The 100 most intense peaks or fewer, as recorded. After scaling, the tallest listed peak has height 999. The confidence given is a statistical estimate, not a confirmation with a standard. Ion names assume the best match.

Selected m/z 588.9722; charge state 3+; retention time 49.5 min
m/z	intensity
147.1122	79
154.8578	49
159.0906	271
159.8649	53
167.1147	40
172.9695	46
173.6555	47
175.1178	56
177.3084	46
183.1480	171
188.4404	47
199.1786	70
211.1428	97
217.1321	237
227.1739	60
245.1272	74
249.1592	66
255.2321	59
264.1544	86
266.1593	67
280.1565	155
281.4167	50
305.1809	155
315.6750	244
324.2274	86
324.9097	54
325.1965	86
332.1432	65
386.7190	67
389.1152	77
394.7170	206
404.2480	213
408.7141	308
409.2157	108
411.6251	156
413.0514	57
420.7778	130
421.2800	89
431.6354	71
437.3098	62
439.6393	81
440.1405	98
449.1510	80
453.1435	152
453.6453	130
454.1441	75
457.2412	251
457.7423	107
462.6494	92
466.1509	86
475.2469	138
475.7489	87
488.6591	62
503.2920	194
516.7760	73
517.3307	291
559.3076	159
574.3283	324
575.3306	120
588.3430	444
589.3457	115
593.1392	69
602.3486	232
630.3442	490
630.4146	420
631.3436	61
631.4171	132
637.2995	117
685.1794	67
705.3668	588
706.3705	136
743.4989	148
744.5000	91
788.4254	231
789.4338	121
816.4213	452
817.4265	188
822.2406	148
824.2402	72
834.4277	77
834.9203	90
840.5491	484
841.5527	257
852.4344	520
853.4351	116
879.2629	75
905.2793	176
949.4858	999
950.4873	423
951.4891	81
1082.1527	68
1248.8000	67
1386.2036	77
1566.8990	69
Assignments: 175.1178 y1 | 503.2920 y4 | 574.3283 y5 | 705.3668 y6 | 852.4344 y7 | 949.4858 y8 | 475.2469 y8^2 | 834.4277 y14^2 | 325.1965 b3 | 559.3076 b5 | 280.1565 b5^2 | 630.3442 b6 | 315.6750 b6^2 | 816.4213 b7 | 408.7141 b7^2 | 457.2412 b8^2 | 602.3486 a6 | 788.4254 a7 | 217.1321 int(PF-28) | 245.1272 int(PF) | 159.0906 W immonium | 409.2157 b7^2 M+1 | 457.7423 b8^2 M+1 | 475.7489 y8^2 M+1 | 575.3306 y5 M+1 | 631.3436 b6 M+1 | 706.3705 y6 M+1 | 789.4338 a7 M+1 | 817.4265 b7 M+1 | 853.4351 y7 M+1 | 950.4873 y8 M+1 | 951.4891 y8 M+2
Proposed peptide: PARPHAWPFMASLQR, probability 99%
Modifications: none; Chemical formula: C81H121N25O18S; Calculated monoisotopic mass: 1763.9042 Da; Mass error: -5.3 ppm; Intensity explained: 52%; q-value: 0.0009; Precursor neutral mass: 1763.895 Da; Order taken from the database: A2-R3, P4-H5, S12-Q14

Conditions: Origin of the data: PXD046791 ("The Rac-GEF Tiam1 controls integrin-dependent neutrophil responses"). Source species: Mus musculus. Experimental condition: material: neutrophils; treatment: fMLP; bait GST-Rac1-G15A; extract: GST-Rac1-G15A pull-down, high-pH reversed-phase fractions. enzyme=trypsin. Fragmentation: HCD; instrument: Orbitrap Fusion Lumos.